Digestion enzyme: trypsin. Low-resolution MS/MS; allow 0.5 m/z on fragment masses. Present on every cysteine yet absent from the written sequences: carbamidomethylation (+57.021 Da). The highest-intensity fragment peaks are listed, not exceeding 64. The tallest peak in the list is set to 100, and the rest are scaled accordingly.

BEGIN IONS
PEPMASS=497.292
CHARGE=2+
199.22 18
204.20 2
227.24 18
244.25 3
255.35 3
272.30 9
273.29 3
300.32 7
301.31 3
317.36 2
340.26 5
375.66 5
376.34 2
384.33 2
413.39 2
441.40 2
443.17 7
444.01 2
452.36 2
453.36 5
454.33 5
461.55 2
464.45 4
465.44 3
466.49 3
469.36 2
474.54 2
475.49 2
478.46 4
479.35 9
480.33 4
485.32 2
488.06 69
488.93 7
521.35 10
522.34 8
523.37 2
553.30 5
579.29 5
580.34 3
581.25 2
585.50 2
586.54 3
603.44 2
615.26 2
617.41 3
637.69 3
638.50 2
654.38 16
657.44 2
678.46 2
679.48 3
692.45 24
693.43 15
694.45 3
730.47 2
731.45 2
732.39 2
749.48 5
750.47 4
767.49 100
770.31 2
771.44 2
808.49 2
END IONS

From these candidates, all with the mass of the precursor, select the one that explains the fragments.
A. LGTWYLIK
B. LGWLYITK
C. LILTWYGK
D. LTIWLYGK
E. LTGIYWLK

Answer: C
Matching the b and y ions to the spectrum gives 1 for A, 1 for B, 8 for C, 2 for D and 1 for E.

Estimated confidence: 0.95
Peak annotations: 199.22: a2, 204.20: y2, 227.24: b2, 340.26: b3, 441.40: b4, 488.06: parent-H2O++, 553.30: y4, 654.38: y5, 749.48: y6-H2O, 767.49: y6